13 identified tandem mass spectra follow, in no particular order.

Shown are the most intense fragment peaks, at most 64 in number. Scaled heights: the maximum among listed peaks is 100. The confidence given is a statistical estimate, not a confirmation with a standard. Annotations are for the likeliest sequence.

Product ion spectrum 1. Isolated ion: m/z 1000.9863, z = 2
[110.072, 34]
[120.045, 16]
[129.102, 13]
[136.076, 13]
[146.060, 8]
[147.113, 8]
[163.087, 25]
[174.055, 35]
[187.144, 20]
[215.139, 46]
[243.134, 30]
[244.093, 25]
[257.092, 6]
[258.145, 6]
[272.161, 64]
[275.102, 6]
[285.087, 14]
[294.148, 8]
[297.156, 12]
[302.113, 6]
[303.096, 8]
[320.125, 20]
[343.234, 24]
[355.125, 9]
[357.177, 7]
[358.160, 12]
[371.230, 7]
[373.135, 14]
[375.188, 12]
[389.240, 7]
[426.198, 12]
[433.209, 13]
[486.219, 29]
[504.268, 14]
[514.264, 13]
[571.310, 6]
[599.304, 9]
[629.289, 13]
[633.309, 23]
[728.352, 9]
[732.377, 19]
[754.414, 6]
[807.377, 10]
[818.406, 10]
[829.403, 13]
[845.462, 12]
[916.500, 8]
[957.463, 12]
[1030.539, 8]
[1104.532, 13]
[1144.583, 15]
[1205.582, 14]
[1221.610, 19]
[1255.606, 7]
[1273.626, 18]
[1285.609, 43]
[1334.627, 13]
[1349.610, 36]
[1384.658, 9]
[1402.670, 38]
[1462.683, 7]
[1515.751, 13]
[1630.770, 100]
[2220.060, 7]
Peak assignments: y1 (147.113), y3 (389.240), y4 (504.268), y5 (633.309), y6 (732.377), y7 (845.462), y8 (916.500), y9 (1030.539), y10 (1144.583), y11 (1273.626), y12 (1402.670), y13 (1515.751), b2 (243.134), b3 (358.160), b4 (486.219), b5 (599.304), b6 (728.352), y1-H2O (129.102), y2-H2O (258.145), y3-H2O (371.230), y11-H2O (1255.606), y12-H2O (1384.658), a2 (215.139), a5 (571.310), int EDQ-H2O (355.125), int DQI (357.177), int EDQ (373.135)
Rank 1: IEDQIEENNALVEDLEK, probability 0.99

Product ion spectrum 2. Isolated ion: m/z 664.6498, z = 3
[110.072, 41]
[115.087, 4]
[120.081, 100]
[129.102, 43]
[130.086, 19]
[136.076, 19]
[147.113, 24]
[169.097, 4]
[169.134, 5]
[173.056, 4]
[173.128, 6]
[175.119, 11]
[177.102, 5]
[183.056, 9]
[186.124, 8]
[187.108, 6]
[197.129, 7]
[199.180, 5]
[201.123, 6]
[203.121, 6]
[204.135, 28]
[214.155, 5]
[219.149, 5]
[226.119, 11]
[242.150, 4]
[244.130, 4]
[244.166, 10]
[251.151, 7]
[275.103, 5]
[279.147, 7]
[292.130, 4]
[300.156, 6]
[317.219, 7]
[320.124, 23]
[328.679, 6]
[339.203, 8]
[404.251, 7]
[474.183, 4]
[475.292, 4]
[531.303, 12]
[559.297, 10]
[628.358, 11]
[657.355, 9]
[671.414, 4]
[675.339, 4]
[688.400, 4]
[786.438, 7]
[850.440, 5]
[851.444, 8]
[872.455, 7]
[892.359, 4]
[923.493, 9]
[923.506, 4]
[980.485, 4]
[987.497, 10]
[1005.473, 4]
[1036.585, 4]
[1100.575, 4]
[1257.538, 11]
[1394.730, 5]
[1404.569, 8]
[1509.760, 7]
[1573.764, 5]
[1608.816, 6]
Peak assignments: y1 (147.113), y2 (204.135), y3 (317.219), y4 (404.251), y5 (475.292), y8 (850.440), y9 (987.497), y10 (1100.575), y14 (1573.764), b2 (173.056), b3 (320.124), b8 (892.359), b11 (1257.538), b12 (1404.569), y1-H2O (129.102), y1-NH3 (130.086), y2-H2O (186.124), y2-NH3 (187.108), y8-CH4SO (786.438), y9-CH4SO (923.493), y10-CH4SO (1036.585), y13-CH4SO (1394.730), y14-CH4SO (1509.760), y15-CH4SO (1608.816), a3 (292.130), int SL-CO (173.128), int SL (201.123), int DK (244.130), int LH (251.151), int DKDD (474.183), imm H (110.072), imm F (120.081)
Rank 1: DGFVDKDDLHDM(+15.99)LASLGK, probability 0.99

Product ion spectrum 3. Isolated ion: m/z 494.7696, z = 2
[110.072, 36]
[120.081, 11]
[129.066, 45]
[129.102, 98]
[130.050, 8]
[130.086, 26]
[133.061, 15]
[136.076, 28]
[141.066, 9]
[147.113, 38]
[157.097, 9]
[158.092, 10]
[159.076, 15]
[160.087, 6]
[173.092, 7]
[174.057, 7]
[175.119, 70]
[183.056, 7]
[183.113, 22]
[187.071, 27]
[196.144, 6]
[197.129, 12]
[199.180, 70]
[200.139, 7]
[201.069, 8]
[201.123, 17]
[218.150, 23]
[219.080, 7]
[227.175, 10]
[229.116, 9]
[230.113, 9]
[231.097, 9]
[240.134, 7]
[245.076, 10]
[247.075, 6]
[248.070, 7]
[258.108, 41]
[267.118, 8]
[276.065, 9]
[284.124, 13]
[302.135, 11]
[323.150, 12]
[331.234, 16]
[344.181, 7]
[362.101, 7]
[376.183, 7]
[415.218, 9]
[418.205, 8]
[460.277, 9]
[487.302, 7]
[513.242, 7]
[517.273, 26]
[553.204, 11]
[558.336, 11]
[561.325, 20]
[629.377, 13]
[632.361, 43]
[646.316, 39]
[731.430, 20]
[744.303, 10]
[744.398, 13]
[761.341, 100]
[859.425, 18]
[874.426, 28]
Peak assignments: y1 (147.113), y2 (218.150), y3 (331.234), y4 (460.277), y5 (561.325), y6 (632.361), y7 (731.430), b2 (129.066), b3 (258.108), y1-H2O (129.102), y1-NH3 (130.086), y2-H2O (200.139), y2-NH3 (201.123), a3 (230.113), int ATE-H2O (284.124), int ATE (302.135), int TEL (344.181), int ATEL (415.218)
Rank 1: AGEVATELAK, probability 0.99

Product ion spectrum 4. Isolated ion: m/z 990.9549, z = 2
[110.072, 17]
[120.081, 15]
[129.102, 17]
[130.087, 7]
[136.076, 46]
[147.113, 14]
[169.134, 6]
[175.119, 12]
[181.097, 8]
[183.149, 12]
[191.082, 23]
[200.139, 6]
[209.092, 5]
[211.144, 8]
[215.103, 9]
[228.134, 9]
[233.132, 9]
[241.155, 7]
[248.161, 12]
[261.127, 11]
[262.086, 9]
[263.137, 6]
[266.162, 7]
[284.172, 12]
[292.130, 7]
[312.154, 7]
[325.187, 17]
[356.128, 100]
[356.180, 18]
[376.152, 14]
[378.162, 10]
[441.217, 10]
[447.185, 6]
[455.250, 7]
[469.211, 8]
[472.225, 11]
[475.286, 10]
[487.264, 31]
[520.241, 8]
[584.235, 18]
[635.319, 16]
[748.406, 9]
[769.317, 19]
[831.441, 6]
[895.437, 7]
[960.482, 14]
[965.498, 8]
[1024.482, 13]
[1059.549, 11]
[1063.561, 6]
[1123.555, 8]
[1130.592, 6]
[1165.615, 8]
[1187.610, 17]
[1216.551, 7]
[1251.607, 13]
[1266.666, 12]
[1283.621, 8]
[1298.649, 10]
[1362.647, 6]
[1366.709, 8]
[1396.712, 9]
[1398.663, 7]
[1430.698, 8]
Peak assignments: y1 (147.113), y2 (248.161), y4 (475.286), y5 (635.319), y6 (748.406), y7 (895.437), y8 (1024.482), y9 (1123.555), y11 (1251.607), y1-H2O (129.102), y1-NH3 (130.087), y7-CH4SO (831.441), y8-CH4SO (960.482), y9-CH4SO (1059.549), y10-CH4SO (1130.592), y11-CH4SO (1187.610), y12-NH3 (1362.647), y13-CH4SO (1430.698), b2-H2O (209.092), b3-H2O (356.128), b4-H2O (469.211), b5-H2O (584.235), b7-H2O (769.317), int GAV (228.134), int M(+15.99)LD (376.152)
Rank 1: EPM(+15.99)LDQGAVEM(+15.99)LC(+57.02)NLTK, probability 0.99

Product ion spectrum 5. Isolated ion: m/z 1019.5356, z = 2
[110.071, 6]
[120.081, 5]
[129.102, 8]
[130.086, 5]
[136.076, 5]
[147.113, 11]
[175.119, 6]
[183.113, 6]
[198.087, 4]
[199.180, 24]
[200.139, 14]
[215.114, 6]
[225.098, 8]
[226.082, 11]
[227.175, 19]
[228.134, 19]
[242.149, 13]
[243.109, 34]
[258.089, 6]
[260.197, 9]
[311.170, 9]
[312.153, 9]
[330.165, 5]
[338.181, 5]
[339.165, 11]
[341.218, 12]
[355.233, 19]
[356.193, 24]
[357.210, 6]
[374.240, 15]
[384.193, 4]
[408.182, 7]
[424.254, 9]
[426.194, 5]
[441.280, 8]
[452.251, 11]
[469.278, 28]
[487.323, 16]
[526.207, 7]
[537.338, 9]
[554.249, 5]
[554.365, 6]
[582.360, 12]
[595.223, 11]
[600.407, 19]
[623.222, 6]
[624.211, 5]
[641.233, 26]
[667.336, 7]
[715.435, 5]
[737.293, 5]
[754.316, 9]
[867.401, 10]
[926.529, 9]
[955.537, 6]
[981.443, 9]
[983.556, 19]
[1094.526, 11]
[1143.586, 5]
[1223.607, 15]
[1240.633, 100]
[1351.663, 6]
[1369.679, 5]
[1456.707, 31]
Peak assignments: y1 (147.113), y2 (260.197), y3 (374.240), y4 (487.323), y5 (600.407), y6 (715.435), y8 (926.529), y9 (983.556), y10 (1143.586), y11 (1240.633), y12 (1369.679), y13 (1456.707), b2 (227.175), b3 (355.233), b4 (469.278), b5 (582.360), y1-H2O (129.102), y1-NH3 (130.086), y3-NH3 (357.210), y11-NH3 (1223.607), y12-H2O (1351.663), b4-NH3 (452.251), b10-H2O (1094.526), a2 (199.180), a4 (441.280), a5 (554.365), int NI-CO (200.139), int QN-CO (215.114), int NI (228.134), int LQ (242.149), int QN (243.109), int PC(+57.02) (258.089), int ISE-H2O (312.153), int ISE (330.165), int ILN (341.218), int LQN (356.193), int PC(+57.02)GPN (526.207), int PC(+57.02)GPND (641.233), int PNDILN (667.336)
Rank 1: LLQNISEPC(+57.02)GPNDILNLK, probability 0.99

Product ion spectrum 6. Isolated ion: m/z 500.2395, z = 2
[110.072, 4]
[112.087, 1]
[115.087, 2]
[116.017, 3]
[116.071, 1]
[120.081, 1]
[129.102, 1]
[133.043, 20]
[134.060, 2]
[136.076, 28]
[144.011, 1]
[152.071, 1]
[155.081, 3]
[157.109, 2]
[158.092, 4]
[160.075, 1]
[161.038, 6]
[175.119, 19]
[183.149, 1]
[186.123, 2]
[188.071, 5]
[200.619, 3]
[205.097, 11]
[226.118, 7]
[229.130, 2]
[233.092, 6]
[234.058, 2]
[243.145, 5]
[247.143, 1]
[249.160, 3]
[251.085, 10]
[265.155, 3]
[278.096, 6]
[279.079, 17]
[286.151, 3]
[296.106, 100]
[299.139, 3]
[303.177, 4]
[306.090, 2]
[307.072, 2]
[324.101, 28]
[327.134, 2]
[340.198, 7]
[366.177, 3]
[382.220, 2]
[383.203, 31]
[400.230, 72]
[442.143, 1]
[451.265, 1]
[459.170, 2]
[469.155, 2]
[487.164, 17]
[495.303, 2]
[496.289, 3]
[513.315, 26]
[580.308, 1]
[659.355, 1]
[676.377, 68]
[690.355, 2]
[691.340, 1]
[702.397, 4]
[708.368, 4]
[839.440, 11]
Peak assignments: y1 (175.119), y3 (303.177), y4 (400.230), y4^2 (200.619), y5 (513.315), y6 (676.377), y7 (839.440), b2 (324.101), b3 (487.164), y1-H2O (157.109), y1-NH3 (158.092), y2-NH3 (229.130), y3-NH3 (286.151), y4-H2O (382.220), y4-NH3 (383.203), y5-NH3 (496.289), y6-NH3 (659.355), b2-H2O (306.090), b3-H2O (469.155), a1 (133.043), a2 (296.106), a3 (459.170), int PG (155.081), int PGA (226.118), int YY-CO (299.139), int YY (327.134), imm R-NH3 (112.087), imm Y (136.076)
Rank 1: C(+57.02)YYLPGAR, probability 0.99

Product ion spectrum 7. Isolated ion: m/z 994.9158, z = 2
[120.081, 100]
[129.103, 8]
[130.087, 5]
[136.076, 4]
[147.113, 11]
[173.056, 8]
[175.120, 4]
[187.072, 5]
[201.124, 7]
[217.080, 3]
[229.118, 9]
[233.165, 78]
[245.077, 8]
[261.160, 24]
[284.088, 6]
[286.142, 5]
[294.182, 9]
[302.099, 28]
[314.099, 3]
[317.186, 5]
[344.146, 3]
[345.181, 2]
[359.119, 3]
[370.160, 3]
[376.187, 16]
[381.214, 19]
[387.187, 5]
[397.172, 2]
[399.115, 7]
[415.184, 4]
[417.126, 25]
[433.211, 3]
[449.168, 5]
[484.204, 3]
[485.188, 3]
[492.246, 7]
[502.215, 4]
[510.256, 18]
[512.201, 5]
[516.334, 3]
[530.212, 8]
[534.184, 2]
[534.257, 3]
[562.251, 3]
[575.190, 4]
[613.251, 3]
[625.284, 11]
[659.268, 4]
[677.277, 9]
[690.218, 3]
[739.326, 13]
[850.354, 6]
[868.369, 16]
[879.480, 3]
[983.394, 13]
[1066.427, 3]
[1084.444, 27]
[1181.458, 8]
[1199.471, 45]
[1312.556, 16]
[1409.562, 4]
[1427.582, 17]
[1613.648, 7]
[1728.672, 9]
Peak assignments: y1 (147.113), y2 (294.182), y3 (381.214), y4 (510.256), y5 (625.284), y6 (739.326), y7 (868.369), y8 (983.394), y9 (1084.444), y10 (1199.471), y11 (1312.556), y12 (1427.582), y14 (1613.648), y15 (1728.672), b2 (261.160), b3 (376.187), b4 (433.211), b5 (562.251), b6 (677.277), y1-H2O (129.103), y1-NH3 (130.087), y4-H2O (492.246), y7-H2O (850.354), y9-H2O (1066.427), y10-H2O (1181.458), y12-H2O (1409.562), b6-H2O (659.268), a2 (233.165), a5 (534.257), int DG (173.056), int GE (187.072), int LD-CO (201.124), int DT (217.080), int LD (229.118), int ED (245.077), int DGE-H2O (284.088), int LDG (286.142), int DGE (302.099), int DID (344.146), int DEN (359.119), int LDGE (415.184), int DGED (417.126), imm F (120.081)
Rank 1: FLDGEDIDTDENDESFK, probability 0.99

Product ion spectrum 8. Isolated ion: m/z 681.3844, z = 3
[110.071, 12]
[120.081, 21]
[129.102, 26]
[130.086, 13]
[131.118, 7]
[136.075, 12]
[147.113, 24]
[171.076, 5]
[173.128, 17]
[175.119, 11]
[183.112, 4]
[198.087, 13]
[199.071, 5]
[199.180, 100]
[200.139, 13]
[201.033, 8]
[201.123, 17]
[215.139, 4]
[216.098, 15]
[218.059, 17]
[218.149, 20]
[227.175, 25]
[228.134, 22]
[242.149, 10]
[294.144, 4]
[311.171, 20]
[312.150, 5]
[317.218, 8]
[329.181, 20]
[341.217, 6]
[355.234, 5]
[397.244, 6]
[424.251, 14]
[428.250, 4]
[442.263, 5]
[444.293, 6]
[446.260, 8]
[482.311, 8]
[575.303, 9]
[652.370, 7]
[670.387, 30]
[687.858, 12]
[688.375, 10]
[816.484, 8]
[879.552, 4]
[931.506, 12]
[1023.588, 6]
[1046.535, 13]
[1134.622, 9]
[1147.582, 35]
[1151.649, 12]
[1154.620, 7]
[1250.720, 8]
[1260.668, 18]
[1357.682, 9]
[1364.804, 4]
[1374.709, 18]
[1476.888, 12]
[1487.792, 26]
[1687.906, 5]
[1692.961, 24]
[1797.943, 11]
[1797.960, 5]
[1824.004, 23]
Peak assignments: y1 (147.113), y2 (218.149), y3 (317.218), y4 (446.260), y5 (575.303), y7 (816.484), y8 (931.506), y9 (1046.535), y10 (1147.582), y11 (1260.668), y12 (1374.709), y12^2 (687.858), y13 (1487.792), y15 (1687.906), b2 (227.175), b3 (355.234), b4 (442.263), y1-H2O (129.102), y1-NH3 (130.086), y2-H2O (200.139), y2-NH3 (201.123), y4-H2O (428.250), y12-NH3 (1357.682), y16-H2O (1797.960), b4-H2O (424.251), a2 (199.180), int QS-H2O (198.087), int LT (215.139), int QS (216.098), int IN (228.134), int IQ (242.149), int IQS-H2O (311.171), int IQS (329.181), int IIN (341.217)
Rank 1: IIQSIINLTDDKIEEVAK, probability 0.99

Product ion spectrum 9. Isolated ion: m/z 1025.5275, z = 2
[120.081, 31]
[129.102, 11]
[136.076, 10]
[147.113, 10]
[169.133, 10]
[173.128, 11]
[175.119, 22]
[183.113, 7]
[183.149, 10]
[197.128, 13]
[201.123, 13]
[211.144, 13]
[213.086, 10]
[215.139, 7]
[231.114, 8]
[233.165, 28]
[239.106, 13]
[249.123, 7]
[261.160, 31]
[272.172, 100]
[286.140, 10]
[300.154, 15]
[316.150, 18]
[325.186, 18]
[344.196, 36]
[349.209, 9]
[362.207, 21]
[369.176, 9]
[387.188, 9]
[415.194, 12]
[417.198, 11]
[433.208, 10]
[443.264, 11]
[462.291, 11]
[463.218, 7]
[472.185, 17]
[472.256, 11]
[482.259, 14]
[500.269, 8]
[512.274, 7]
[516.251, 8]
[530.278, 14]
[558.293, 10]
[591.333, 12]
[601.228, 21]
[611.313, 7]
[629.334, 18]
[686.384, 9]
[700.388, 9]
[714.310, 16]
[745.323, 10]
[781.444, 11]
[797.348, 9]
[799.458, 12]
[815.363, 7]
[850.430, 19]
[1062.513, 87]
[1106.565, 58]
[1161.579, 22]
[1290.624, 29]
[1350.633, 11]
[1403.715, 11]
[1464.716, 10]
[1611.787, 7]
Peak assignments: y1 (147.113), y3 (349.209), y4 (462.291), y5 (591.333), y7 (850.430), y9 (1062.513), y10 (1161.579), y11 (1290.624), y12 (1403.715), b2 (261.160), b3 (362.207), y1-H2O (129.102), b3-H2O (344.196), b4-H2O (443.264), b5-H2O (558.293), b6-H2O (629.334), a2 (233.165), int VDA (286.140), int DAI (300.154), int TVD (316.150), int TVDA (387.188), int FTVD (463.218), int PDMQ (472.185), int PDMQE (601.228), int PDMQEL (714.310), imm F (120.081)
Rank 1: LFTVDAIEVPDMQELTTK, probability 0.99

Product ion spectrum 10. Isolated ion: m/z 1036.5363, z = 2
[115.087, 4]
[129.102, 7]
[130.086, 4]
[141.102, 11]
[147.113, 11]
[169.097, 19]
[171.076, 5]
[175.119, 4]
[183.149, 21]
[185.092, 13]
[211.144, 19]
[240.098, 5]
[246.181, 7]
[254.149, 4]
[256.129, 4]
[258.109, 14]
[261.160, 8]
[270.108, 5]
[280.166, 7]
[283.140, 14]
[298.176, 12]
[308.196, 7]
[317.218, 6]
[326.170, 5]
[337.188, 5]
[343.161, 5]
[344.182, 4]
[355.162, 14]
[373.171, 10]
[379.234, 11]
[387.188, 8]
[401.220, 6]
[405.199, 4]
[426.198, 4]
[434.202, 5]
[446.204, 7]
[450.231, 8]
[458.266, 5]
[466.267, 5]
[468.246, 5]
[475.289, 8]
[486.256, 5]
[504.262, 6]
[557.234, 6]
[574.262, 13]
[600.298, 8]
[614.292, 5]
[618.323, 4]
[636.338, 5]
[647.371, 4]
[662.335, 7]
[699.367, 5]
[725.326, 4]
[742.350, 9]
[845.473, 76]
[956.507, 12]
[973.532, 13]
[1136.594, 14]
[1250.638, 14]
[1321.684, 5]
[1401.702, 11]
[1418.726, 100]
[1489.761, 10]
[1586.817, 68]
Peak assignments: y1 (147.113), y2 (246.181), y3 (317.218), y5 (475.289), y7 (647.371), y9 (845.473), y10 (973.532), y11 (1136.594), y12 (1250.638), y13 (1321.684), y14 (1418.726), y15 (1489.761), y16 (1586.817), b4 (373.171), b5 (486.256), y1-H2O (129.102), y1-NH3 (130.086), y5-NH3 (458.266), y10-NH3 (956.507), y14-NH3 (1401.702), b2-H2O (171.076), b3-H2O (258.109), b4-H2O (355.162), b5-H2O (468.246), b7-H2O (636.338), int PA-CO (141.102), int PA (169.097), int PL-CO (183.149), int SP (185.092), int PL (211.144), int SPL-H2O (280.166), int PAN (283.140), int SPL (298.176), int PLP (308.196), int PAPA (337.188), int PLPA (379.234), int PANY (446.204), int PANYQ (574.262), int PAPANY (614.292)
Rank 1: STSPLPAPANYQPTTASAAVK, probability 0.99

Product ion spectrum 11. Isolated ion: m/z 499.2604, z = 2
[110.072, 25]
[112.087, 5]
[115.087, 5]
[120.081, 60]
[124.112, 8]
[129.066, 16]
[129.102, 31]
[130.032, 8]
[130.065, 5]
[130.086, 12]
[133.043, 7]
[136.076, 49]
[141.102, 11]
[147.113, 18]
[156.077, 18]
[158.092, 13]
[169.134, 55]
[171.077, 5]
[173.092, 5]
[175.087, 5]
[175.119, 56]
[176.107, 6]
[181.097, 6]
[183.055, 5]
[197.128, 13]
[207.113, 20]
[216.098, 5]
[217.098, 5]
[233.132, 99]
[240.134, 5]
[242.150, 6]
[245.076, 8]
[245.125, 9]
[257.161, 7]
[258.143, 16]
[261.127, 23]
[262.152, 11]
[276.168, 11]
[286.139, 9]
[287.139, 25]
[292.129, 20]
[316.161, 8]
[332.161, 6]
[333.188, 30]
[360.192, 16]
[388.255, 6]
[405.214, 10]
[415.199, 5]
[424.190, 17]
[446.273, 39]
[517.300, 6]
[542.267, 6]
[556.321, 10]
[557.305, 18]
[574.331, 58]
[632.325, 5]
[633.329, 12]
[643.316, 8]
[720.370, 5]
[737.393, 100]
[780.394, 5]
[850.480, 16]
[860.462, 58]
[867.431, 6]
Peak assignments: y1 (175.119), y2 (262.152), y3 (333.188), y4 (446.273), y5 (574.331), y6 (737.393), y7 (850.480), b2 (261.127), b3 (424.190), y1-NH3 (158.092), y2-NH3 (245.125), y3-NH3 (316.161), y5-H2O (556.321), y5-NH3 (557.305), y6-NH3 (720.370), y6-H2O^2 (360.192), b2-CH4SO (197.128), a2 (233.132), int QI (242.150), int YQ (292.129), int LYQ (405.214), imm R-NH3 (112.087), imm Y (136.076)
Rank 1: M(+15.99)LYQIASR, probability 0.99

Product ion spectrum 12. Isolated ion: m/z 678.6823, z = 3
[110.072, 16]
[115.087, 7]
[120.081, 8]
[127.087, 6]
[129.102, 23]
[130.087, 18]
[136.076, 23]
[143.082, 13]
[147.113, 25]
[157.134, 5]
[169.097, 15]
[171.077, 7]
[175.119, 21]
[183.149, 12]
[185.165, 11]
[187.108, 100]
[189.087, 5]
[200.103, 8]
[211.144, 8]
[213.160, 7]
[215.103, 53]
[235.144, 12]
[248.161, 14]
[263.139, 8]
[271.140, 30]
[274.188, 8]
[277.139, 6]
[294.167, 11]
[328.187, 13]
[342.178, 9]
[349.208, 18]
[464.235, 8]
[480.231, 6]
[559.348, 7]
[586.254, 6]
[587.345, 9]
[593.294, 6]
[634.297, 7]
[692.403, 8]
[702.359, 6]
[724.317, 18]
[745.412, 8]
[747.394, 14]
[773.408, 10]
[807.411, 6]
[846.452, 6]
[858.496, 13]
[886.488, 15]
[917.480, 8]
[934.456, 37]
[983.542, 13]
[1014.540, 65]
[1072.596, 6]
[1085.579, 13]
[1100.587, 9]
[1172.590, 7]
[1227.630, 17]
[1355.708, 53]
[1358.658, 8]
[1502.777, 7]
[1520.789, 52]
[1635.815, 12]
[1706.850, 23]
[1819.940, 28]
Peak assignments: y1 (147.113), y2 (248.161), y3 (349.208), y4 (464.235), y6 (724.317), y8 (934.456), y11 (1227.630), y13 (1520.789), y14 (1635.815), y15 (1706.850), y16 (1819.940), b2 (215.103), b3 (328.187), b7 (807.411), b10 (1100.587), y1-H2O (129.102), y1-NH3 (130.087), y13-H2O (1502.777), a2 (187.108), a10 (1072.596), int PI-CO (183.149), int VL-CO (185.165), int PI (211.144), int VL (213.160), int HR (294.167), int ADHR (480.231), int PIMED (586.254), imm H (110.072)
Rank 1: DVLADHRPPVPIMEDTTK, probability 0.99

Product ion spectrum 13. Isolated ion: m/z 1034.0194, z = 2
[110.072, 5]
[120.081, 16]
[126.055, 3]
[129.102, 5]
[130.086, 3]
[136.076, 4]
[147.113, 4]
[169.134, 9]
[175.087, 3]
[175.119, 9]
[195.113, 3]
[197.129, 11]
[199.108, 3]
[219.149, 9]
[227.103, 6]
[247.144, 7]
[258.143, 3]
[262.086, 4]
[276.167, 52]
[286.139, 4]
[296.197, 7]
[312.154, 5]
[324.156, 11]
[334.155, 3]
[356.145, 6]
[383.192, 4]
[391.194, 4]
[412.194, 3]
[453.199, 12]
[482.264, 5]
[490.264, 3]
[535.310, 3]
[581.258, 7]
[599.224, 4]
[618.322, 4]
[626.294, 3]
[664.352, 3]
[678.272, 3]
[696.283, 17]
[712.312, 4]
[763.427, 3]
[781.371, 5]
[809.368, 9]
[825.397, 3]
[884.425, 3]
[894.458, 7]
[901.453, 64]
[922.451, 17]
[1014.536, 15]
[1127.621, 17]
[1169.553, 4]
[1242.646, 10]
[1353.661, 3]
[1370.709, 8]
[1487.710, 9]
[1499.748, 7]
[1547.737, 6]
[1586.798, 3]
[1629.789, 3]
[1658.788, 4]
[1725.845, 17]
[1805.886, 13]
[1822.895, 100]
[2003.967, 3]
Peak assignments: y1 (147.113), y5 (535.310), y6 (664.352), y7 (763.427), b3 (286.139), b4 (383.192), b5 (482.264), y1-H2O (129.102), y1-NH3 (130.086), a3 (258.143), imm F (120.081)
Rank 1: VADPVVSFC(+57.02)ETVVETSSLK, probability 0.90

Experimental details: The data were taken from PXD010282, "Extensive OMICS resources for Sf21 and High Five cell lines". Organisms in this study: Spodoptera frugiperda and Trichoplusia ni. Digested with trypsin. Note that fragments of known charge are reported as if singly charged.